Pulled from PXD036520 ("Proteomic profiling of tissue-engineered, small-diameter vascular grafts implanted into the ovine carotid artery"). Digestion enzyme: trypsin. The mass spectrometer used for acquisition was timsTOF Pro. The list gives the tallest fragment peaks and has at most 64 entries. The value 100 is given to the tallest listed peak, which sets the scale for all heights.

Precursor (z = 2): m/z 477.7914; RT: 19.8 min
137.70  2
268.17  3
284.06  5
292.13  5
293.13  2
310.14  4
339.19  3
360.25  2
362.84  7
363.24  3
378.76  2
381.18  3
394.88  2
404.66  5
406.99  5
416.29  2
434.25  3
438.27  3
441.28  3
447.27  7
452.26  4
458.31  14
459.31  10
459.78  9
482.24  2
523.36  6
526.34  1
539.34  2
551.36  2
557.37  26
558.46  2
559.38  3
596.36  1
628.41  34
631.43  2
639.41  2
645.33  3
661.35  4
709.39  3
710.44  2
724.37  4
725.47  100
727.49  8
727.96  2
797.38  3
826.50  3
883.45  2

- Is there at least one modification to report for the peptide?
  No modification to report.

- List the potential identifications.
  QTPAVVALR
Confidence in the match: confident

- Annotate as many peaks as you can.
  y4 at 458.31, y5 at 557.37, y6 at 628.41, y7 at 725.47, y7^2 at 363.24, y8 at 826.50, y4-17 at 441.28, b3-17 at 310.14, b4-17 at 381.18, internal-PAV at 268.17, internal-PAVVAL at 551.36

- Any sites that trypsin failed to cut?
  There are none.

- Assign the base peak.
  m/z 725.47 is y7: the last 7 residues (PAVVALR), charge 1+.

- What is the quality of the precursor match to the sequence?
  Theoretical m/z = 477.7902, thus error = +2.5 ppm.